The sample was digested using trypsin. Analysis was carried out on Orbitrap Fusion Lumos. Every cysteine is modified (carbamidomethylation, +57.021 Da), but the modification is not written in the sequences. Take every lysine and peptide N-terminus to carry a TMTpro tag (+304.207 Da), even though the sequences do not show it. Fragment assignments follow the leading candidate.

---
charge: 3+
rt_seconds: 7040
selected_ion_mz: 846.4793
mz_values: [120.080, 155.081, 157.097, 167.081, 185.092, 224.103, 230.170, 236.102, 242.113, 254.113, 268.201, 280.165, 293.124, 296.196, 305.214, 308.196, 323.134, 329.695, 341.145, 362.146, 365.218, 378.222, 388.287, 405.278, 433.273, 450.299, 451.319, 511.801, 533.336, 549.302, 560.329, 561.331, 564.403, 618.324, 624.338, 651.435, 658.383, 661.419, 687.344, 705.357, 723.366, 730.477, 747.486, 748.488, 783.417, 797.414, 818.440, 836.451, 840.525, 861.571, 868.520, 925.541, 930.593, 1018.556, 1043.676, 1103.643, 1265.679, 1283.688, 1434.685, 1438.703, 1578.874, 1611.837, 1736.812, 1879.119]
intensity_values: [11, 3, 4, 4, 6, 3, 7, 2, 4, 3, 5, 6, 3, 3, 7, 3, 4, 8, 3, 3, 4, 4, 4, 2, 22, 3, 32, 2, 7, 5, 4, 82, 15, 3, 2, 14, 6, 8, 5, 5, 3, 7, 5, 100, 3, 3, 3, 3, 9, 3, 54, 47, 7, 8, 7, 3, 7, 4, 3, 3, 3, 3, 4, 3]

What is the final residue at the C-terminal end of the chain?
K = lysine.

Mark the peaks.
y(4) at 748.49; b(2) at 561.33; b(5) at 868.52; b(6) at 925.54; y(1) at 451.32; b(1) at 433.27; y(2) at 564.40; y(3) at 651.44; a(5) at 840.53; b(10)-H2O at 1265.68; y(7)-H3PO4 at 1043.68; y(6)-H3PO4 at 930.59; a(2) at 533.34; y(4)-H2O at 730.48; intact tag at 305.21; b(3) at 658.38; internal PS at 185.09; internal PPLGPS at 549.30; internal GPS at 242.11; internal PS-CO at 157.10; b(10) at 1283.69; internal PS-H2O at 167.08; internal PPLG at 365.22; y(16)-H3PO4 at 1879.12; b(13)-H3PO4 at 1578.87; internal GPS-H2O at 224.10; y(5) at 861.57; internal GP at 155.08; internal PPL at 308.20; a(1) at 405.28

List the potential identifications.
QQPPLGPSSSLLS[Phospho]LPSLK - near certain

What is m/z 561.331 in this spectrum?
The ion b(2) accounts for m/z 561.331: the first 2 residues (QQ), charge 1+.